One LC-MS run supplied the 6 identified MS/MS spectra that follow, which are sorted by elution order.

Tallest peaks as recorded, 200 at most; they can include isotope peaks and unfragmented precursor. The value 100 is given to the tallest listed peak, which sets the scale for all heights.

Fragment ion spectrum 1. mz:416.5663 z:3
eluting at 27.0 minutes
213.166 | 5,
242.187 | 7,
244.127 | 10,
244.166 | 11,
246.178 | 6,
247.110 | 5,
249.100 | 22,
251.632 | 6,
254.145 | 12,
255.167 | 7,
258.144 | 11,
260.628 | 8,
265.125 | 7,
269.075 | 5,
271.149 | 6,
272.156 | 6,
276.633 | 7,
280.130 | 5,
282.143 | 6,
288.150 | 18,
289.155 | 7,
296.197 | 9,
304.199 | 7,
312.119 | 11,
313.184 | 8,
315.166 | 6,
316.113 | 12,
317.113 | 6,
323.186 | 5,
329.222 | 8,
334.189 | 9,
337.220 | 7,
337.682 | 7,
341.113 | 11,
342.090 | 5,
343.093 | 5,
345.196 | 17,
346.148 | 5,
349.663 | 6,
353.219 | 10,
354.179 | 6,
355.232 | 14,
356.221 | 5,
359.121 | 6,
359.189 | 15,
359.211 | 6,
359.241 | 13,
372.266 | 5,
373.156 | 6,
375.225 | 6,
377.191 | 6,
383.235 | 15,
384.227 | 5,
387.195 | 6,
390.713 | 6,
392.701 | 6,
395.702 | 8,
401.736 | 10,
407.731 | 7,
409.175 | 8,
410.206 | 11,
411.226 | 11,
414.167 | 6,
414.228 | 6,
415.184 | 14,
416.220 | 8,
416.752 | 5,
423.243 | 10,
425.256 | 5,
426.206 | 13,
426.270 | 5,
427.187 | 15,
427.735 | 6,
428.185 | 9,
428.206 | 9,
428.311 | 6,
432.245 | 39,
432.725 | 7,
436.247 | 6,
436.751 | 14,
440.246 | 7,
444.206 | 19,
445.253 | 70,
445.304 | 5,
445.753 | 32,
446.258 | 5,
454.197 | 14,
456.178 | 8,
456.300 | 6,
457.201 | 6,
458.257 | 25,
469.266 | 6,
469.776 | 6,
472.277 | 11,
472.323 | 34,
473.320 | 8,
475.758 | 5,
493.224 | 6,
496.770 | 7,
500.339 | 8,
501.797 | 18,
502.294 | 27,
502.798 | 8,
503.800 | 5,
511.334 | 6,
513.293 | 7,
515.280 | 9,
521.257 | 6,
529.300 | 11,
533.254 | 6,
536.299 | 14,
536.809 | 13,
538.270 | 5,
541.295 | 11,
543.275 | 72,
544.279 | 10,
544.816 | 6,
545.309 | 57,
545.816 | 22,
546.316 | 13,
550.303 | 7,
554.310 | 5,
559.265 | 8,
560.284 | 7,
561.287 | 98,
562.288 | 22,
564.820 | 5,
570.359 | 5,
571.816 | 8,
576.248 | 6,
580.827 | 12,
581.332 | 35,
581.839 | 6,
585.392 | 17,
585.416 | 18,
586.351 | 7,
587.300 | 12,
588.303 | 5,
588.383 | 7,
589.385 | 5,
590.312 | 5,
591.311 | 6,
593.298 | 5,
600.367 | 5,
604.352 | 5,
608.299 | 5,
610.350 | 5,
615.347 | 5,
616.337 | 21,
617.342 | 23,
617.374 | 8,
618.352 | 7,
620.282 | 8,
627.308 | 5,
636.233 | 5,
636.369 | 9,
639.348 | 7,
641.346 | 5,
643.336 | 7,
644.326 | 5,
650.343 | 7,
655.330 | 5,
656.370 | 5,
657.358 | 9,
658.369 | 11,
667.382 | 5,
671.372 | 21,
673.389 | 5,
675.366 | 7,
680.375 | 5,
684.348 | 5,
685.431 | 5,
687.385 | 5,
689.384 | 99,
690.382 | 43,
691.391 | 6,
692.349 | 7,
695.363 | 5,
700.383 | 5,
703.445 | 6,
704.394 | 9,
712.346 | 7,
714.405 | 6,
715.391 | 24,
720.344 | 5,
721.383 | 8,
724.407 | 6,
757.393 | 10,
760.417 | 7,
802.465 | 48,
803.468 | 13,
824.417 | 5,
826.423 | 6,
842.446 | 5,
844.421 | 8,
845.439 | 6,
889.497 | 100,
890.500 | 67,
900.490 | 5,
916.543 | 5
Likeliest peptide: SASLSLKEEGVK
Chance of being right: 99%
Theoretical neutral mass: 1246.6769 Da
Peaks accounted for: int LK at 242.187; y2 at 246.178; int KE at 258.144; int EEG at 316.113; y6^2 at 345.196; b4 at 359.189; y7^2 at 401.736; y4-H2O at 414.228; int EEGV at 415.184; y4 at 432.245; y8-H2O^2 at 436.247; int KEEG at 444.206; y8^2 at 445.253; y8^2+i at 445.753; y8^2+2i at 446.258; int SLKE at 458.257; y9^2 at 501.797; y10-H2O^2 at 536.299; b6-H2O at 541.295; y5-H2O at 543.275; y5-H2O+i at 544.279; y10^2 at 545.309; y10^2+i at 545.816; y10^2+2i at 546.316; y5 at 561.287; y5+i at 562.288; y11-H2O^2 at 571.816; y11^2 at 580.827; y6-H2O at 671.372; y6 at 689.384; y6+i at 690.382; y6+2i at 691.391; y7 at 802.465; y7+i at 803.468; y8 at 889.497; y8+i at 890.500

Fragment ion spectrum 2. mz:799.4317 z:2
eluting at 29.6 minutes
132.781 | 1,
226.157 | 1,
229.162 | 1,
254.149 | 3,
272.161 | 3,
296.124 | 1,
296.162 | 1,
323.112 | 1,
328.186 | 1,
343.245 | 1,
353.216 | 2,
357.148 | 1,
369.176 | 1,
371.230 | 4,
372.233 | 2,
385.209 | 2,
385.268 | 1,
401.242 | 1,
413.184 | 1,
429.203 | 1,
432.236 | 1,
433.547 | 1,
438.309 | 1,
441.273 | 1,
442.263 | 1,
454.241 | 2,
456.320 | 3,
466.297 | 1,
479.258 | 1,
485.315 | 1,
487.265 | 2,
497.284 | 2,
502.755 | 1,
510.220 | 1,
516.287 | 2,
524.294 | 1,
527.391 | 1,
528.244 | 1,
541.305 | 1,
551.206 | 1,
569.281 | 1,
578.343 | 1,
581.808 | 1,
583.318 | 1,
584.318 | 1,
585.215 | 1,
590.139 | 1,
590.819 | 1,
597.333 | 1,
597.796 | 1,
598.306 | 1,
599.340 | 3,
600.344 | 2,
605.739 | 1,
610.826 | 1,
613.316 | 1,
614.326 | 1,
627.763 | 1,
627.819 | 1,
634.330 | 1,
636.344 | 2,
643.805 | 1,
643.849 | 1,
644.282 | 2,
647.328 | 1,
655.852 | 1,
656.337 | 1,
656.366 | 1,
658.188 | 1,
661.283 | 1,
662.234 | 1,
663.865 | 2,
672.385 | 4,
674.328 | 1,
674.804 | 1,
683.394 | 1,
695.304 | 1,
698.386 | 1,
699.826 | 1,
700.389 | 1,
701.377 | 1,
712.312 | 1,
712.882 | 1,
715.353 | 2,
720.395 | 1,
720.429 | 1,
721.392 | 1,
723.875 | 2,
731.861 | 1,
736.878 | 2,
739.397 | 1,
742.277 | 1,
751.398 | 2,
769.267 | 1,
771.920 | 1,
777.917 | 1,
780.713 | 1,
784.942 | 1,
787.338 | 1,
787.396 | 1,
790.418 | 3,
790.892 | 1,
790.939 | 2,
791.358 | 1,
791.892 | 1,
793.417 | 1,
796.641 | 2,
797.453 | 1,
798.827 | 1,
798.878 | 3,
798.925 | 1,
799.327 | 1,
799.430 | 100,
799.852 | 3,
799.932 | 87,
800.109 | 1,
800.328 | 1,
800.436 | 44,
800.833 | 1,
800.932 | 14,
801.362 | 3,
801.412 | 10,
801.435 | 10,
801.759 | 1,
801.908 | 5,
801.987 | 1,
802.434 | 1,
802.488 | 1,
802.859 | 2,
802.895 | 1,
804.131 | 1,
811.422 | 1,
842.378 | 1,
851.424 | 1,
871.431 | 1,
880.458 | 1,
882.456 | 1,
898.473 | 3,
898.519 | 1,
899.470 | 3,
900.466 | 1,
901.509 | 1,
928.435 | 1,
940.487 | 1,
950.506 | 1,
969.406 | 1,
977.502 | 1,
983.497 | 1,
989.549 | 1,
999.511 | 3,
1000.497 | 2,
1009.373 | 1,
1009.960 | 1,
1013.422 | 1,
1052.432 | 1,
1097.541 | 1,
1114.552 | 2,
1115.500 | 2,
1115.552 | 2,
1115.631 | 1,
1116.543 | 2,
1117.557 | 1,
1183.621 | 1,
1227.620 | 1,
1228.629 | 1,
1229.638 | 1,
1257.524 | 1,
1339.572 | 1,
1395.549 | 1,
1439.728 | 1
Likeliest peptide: GTIVIDTPERPSGQK
Chance of being right: 99%
Theoretical neutral mass: 1596.8471 Da
Peaks accounted for: b3-H2O at 254.149; b3 at 272.161; int VID at 328.186; b4-H2O at 353.216; b4 at 371.230; b4+i at 372.233; int IVID at 441.273; b5-H2O at 466.297; y5 at 516.287; b11-NH3^2 at 581.808; b6 at 599.340; b6+i at 600.344; y11^2 at 614.326; y12^2 at 663.865; y6 at 672.385; b7 at 700.389; y13^2 at 720.395; precursor-H2O^2 at 790.418; b8 at 797.453; precursor^2 at 799.430; precursor^2+i at 799.932; precursor^2+2i at 800.436; precursor^2+3i at 800.932; y7 at 801.412; y8-H2O at 880.458; y8 at 898.473; y8+i at 899.470; y8+2i at 900.466; y9 at 999.511; y10-NH3 at 1097.541; y10 at 1114.552; y11 at 1227.620

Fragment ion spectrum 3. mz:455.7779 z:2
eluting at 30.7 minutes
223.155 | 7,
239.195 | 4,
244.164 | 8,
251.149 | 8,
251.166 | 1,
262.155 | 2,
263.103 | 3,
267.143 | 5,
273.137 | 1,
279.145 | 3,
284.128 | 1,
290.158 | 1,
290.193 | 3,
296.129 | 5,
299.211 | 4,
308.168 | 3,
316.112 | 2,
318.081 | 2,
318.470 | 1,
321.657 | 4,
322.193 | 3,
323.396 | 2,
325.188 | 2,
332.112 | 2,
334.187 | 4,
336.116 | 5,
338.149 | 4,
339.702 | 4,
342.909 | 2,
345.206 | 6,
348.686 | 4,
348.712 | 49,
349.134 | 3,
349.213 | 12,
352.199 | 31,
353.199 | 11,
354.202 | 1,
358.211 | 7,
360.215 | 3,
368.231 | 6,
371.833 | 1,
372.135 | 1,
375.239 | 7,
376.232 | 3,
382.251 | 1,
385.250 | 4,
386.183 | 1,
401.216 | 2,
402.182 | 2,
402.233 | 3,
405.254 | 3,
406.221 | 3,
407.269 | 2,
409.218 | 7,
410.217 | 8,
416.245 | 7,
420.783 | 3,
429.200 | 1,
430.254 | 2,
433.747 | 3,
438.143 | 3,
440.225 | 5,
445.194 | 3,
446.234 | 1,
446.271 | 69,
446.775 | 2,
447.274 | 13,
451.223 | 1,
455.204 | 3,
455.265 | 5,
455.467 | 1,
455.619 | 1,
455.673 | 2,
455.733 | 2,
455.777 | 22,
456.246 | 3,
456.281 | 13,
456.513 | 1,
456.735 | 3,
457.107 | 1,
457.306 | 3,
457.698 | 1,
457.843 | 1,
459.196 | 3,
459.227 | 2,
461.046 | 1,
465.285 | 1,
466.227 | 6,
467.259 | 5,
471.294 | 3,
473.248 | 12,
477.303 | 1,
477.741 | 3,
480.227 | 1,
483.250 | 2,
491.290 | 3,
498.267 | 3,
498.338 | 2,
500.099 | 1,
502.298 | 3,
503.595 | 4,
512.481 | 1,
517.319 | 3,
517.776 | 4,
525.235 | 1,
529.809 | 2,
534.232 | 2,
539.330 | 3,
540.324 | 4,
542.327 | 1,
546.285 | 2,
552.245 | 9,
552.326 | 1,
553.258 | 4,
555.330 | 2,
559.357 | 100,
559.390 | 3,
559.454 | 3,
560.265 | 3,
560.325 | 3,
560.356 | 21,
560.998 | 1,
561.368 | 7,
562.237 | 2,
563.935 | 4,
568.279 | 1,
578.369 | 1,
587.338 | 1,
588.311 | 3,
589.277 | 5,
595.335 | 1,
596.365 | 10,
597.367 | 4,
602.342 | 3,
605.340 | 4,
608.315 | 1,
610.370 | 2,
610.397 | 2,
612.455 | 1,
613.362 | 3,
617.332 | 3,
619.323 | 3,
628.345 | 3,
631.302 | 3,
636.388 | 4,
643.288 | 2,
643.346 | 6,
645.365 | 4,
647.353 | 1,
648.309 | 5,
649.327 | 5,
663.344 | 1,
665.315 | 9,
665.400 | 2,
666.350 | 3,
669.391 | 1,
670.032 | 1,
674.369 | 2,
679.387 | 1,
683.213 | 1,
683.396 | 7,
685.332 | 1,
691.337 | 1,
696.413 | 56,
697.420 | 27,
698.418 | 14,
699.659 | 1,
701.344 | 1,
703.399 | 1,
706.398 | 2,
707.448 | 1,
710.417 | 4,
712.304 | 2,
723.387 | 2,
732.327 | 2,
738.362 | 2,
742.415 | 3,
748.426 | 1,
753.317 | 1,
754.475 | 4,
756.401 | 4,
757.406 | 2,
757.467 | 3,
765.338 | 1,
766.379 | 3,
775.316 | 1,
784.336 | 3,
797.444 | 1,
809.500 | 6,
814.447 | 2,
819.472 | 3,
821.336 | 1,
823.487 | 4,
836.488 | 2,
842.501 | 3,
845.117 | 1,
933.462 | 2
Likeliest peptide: TLHLASIR
Chance of being right: 99%
Theoretical neutral mass: 909.5396 Da
Peaks accounted for: int LH-CO at 223.155; int LH at 251.149; b3-H2O at 334.187; y6-H2O^2 at 339.702; y6^2 at 348.712; y6^2+i at 349.213; b3 at 352.199; y3-NH3 at 358.211; y3 at 375.239; y7^2 at 405.254; int HLAS at 409.218; y4 at 446.271; y4+i at 447.274; precursor^2 at 455.777; precursor^2+i at 456.281; b4 at 465.285; y5-NH3 at 542.327; y5 at 559.357; b6-H2O at 605.340; y6-NH3 at 679.387; y6 at 696.413; y6+i at 697.420; y6+2i at 698.418; y7 at 809.500

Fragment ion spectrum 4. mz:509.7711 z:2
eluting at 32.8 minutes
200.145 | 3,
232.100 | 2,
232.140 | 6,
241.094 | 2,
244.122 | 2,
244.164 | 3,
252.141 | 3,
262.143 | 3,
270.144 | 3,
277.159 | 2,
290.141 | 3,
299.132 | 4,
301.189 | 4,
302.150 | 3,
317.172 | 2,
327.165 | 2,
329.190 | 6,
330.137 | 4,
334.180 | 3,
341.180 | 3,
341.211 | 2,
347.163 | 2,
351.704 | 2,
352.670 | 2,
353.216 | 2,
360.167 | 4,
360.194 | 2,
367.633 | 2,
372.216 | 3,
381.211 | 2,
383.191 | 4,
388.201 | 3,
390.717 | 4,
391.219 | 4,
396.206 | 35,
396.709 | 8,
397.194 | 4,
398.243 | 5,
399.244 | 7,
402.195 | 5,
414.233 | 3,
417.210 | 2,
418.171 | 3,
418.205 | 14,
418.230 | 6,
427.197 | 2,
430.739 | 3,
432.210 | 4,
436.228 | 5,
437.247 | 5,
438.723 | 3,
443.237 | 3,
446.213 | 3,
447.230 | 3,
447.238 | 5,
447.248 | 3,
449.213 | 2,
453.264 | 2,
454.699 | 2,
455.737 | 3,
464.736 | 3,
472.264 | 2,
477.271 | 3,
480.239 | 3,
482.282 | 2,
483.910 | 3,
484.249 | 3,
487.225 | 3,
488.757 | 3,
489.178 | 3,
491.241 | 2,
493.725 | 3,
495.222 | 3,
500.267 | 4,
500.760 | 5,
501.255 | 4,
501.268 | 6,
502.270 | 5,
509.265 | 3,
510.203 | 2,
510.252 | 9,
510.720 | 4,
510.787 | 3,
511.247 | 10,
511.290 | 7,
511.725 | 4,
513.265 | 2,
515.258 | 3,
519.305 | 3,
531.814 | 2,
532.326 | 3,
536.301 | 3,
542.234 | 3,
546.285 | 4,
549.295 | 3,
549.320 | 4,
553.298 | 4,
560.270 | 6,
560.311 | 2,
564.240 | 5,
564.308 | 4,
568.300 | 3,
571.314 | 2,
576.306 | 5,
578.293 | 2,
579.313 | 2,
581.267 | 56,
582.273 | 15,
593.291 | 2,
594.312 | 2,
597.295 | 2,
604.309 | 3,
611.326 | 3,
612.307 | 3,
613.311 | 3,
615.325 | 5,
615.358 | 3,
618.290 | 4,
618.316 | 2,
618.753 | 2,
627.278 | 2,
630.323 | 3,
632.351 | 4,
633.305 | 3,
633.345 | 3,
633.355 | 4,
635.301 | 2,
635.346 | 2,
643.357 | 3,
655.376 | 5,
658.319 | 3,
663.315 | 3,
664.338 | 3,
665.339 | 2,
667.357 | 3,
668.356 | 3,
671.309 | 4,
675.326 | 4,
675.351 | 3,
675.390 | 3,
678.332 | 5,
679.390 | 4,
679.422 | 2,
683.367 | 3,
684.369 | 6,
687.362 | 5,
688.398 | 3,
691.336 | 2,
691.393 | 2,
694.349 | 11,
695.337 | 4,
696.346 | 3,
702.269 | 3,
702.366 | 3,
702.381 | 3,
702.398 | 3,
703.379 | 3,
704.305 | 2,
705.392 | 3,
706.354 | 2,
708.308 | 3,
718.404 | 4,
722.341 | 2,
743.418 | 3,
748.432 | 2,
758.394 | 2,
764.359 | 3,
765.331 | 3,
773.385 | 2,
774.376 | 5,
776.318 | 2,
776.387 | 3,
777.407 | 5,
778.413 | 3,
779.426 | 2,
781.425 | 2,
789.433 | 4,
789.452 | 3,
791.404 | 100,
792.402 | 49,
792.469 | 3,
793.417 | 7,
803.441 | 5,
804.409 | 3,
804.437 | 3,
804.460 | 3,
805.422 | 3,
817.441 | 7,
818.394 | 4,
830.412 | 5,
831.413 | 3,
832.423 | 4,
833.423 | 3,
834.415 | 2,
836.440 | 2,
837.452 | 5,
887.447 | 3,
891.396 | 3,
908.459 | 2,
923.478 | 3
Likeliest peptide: NIPIYADGR
Chance of being right: 99%
Theoretical neutral mass: 1017.5243 Da
Peaks accounted for: y2 at 232.140; y3-NH3 at 330.137; y7^2 at 396.206; y7^2+i at 396.709; y4 at 418.205; precursor-H2O^2 at 500.760; precursor-NH3^2 at 501.255; int PIYAD at 560.270; y5-NH3 at 564.240; y5 at 581.267; y5+i at 582.273; y6 at 694.349; y7-NH3 at 774.376; y7 at 791.404; y7+i at 792.402

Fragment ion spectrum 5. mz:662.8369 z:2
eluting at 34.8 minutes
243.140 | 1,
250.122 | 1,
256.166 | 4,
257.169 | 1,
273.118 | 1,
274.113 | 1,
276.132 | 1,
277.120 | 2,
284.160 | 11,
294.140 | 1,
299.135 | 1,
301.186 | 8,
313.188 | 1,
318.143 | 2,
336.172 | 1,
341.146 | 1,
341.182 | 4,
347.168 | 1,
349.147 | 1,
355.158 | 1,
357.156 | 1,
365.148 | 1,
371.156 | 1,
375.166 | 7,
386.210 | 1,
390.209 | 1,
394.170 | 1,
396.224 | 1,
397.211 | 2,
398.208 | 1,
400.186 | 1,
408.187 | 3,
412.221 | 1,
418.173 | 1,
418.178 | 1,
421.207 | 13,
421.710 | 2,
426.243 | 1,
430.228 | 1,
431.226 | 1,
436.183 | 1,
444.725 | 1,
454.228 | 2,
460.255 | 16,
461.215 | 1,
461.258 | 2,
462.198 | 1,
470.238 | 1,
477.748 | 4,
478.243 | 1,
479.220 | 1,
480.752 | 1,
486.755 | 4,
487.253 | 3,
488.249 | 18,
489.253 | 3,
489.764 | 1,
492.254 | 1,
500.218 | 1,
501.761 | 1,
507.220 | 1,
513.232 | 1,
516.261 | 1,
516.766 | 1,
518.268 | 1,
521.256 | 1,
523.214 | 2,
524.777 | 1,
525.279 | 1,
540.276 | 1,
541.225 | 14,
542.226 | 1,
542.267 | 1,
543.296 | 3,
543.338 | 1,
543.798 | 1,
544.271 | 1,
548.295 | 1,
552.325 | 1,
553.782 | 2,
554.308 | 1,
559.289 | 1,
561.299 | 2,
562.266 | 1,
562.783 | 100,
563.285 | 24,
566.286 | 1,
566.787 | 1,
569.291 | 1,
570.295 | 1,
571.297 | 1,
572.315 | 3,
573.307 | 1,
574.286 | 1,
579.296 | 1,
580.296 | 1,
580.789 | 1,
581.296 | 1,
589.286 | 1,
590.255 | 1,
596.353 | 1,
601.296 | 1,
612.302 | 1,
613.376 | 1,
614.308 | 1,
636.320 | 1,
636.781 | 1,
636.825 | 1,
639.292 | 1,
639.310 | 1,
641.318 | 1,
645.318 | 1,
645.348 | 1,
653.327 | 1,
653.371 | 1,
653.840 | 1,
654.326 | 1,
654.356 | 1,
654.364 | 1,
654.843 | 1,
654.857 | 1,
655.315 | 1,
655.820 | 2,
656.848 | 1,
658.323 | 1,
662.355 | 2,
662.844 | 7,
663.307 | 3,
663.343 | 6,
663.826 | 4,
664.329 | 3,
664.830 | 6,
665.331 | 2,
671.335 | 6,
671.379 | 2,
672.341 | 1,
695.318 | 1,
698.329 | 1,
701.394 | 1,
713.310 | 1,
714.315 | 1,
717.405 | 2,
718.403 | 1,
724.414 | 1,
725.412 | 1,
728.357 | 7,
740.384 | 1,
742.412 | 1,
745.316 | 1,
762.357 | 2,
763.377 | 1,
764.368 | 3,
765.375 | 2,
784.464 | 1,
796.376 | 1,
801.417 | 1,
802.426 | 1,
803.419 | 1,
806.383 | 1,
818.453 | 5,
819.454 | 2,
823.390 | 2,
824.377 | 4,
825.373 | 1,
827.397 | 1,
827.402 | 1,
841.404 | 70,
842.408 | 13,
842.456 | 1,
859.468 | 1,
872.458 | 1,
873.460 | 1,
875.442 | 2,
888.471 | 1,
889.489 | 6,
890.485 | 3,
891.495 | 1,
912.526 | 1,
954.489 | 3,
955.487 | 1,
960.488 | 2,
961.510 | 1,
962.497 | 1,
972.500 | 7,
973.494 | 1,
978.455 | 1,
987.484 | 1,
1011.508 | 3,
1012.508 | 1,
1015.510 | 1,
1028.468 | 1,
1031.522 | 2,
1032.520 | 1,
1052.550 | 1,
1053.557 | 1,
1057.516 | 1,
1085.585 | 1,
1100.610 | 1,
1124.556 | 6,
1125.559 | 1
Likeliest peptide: ASNYATRPVAQF
Chance of being right: 90%
Theoretical neutral mass: 1323.6571 Da
Peaks accounted for: b3 at 273.118; y2-H2O at 276.132; y2-NH3 at 277.120; y2 at 294.140; y3-H2O at 347.168; a4 at 408.187; b4-H2O at 418.173; b4 at 436.183; a5 at 479.220; b9^2 at 480.752; b5 at 507.220; b10^2 at 516.261; b10^2+i at 516.766; y9-NH3^2 at 518.268; y5-NH3 at 544.271; y5 at 561.299; b11-H2O^2 at 571.297; b11^2 at 580.296; b6-H2O at 590.255; precursor-H2O^2 at 653.840; precursor-NH3^2 at 654.326; y6 at 717.405; y6+i at 718.403; b7 at 764.368; b7+i at 765.375; y7-NH3 at 801.417; y7 at 818.453; y7+i at 819.454; y8-NH3 at 872.458; y8-NH3+i at 873.460; y8 at 889.489; y8+i at 890.485; y8+2i at 891.495; b9 at 960.488; b10 at 1031.522; b10+i at 1032.520; y9 at 1052.550; y9+i at 1053.557

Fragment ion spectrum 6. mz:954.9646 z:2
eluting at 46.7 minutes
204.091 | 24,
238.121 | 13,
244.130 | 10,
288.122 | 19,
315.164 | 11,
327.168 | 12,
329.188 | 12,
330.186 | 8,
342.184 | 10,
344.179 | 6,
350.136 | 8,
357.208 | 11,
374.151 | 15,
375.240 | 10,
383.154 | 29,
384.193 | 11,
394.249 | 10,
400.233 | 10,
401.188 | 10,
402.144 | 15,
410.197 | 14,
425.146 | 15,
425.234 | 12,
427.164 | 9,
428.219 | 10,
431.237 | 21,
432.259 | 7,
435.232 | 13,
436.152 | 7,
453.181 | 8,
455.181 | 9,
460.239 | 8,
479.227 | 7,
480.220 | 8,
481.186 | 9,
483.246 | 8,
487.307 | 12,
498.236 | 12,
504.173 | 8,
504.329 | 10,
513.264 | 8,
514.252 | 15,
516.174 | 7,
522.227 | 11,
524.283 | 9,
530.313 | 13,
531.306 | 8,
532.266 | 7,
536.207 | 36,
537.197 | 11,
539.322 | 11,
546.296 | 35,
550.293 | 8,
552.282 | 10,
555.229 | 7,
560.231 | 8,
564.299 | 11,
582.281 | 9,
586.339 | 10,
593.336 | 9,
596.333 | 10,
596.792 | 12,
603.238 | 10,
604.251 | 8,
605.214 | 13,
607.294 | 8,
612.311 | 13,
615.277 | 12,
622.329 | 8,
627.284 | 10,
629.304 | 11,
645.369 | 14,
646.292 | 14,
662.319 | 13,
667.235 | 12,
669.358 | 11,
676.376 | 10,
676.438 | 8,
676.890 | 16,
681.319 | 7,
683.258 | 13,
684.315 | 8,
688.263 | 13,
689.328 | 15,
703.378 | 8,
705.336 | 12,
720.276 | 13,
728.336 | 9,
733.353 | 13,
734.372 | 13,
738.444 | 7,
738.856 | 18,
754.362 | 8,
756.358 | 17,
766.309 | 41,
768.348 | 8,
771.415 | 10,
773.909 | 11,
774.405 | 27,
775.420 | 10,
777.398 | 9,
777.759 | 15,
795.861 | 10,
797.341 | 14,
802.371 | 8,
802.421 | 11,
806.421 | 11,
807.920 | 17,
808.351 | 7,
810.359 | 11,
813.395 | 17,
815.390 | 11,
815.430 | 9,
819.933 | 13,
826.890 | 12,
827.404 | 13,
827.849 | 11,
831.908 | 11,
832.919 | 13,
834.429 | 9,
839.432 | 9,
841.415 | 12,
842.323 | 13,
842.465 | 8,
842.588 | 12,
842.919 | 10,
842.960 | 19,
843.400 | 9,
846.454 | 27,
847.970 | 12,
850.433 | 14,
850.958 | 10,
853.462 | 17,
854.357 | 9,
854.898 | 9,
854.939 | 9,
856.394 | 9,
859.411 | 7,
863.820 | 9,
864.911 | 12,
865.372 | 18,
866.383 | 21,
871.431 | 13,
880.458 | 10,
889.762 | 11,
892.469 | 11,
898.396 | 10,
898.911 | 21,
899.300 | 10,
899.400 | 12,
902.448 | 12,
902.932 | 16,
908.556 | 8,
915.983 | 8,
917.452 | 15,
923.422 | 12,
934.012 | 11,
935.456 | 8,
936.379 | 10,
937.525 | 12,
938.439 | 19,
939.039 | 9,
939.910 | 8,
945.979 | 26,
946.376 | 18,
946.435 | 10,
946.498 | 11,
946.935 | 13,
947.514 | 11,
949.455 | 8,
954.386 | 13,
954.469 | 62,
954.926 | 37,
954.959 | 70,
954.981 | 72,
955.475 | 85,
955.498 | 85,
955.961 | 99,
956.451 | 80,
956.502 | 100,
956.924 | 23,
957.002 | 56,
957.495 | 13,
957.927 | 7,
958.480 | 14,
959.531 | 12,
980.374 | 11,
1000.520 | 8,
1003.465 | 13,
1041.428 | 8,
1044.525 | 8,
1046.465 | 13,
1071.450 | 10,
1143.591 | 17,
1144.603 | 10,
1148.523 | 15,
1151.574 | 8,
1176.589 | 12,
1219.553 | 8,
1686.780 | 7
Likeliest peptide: ADAYDMVVNGVEVGGGSIR
Chance of being right: 90%
Theoretical neutral mass: 1907.9047 Da
Peaks accounted for: y3 at 375.240; y4 at 432.259; y11-NH3^2 at 514.252; b5 at 536.207; y6 at 546.296; y7 at 645.369; b6 at 667.235; b7 at 766.309; y8 at 774.405; b8 at 865.372; precursor-NH3^2 at 946.435; precursor-NH3^2+i at 946.935; precursor^2 at 954.959; y11 at 1044.525; y12 at 1143.591; y12+i at 1144.603

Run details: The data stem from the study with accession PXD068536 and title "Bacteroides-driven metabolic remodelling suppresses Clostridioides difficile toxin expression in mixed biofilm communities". Material from Phocaeicola dorei CL02T00C15 was analysed. The study asks how Bacteroides species change Clostridioides difficile toxin expression in mixed biofilms. Proteomics compares Phocaeicola (Bacteroides) dorei biofilms grown alone with biofilms co-cultured with C. difficile, three biological replicates each. Sample details: strain: CL02T00C15; medium: SAB+ broth. enzyme=trypsin. Instrument: timsTOF Pro.